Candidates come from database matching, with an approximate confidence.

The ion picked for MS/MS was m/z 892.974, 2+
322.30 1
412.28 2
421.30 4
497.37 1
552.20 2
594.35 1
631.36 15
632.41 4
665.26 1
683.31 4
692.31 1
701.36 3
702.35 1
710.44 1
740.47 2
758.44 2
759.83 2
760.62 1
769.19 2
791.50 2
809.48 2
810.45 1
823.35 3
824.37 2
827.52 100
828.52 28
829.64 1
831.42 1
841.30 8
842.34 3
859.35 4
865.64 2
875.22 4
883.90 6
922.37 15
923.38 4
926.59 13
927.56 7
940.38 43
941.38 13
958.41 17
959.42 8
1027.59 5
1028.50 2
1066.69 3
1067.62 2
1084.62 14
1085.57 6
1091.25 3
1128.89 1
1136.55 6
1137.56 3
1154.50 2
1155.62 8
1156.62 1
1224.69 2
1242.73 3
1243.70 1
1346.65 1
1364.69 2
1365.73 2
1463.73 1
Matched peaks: 421.30 y3 +VFR | 631.36 y5 +PI | 827.52 y7 +PV | 926.59 y8 +V | 1027.59 y9 +T | 1084.62 y10 +G | 1155.62 y11 +A | 1242.73 y12 +S | 769.19 y14^2+ +YM | 701.36 b6 | 859.35 b8 +GT | 958.41 b9 +V | 1154.50 b11 +PV | 1364.69 b13 +PI | 1463.73 b14 +V | 1066.69 y10-H2O | 683.31 b6-H2O | 841.30 b8-H2O | 940.38 b9-H2O | 1136.55 b11-H2O | 883.90 precursor-H2O^2+ | 632.41 y5 M+1 | 702.35 b6 M+1 | 828.52 y7 M+1 | 842.34 b8-H2O M+1 | 927.56 y8 M+1 | 941.38 b9-H2O M+1 | 959.42 b9 M+1 | 1028.50 y9 M+1 | 1085.57 y10 M+1 | 1156.62 y11 M+1 | 1243.70 y12 M+1 | 1365.73 b13 M+1
Top hit: TFYMSAGTVPVPIVFR
P(correct): 99%
Elemental formula: C85H129N19O21S
Monoisotopic mass: 1783.9331 Da
Share of listed intensity explained: 83%
Bond coverage: 10 of 15
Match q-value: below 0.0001

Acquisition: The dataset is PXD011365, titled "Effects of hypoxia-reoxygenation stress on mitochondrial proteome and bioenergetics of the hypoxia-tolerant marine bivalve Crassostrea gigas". Taxon: Magallana gigas. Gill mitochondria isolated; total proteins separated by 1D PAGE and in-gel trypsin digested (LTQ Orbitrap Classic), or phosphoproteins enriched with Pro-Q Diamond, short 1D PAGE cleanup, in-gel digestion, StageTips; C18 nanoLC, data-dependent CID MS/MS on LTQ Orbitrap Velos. Recorded for this sample: material: gill mitochondria; extract: phosphoprotein-enriched mitochondrial proteins. Protease used: trypsin. Low-resolution MS/MS; allow 0.5 m/z on fragment masses.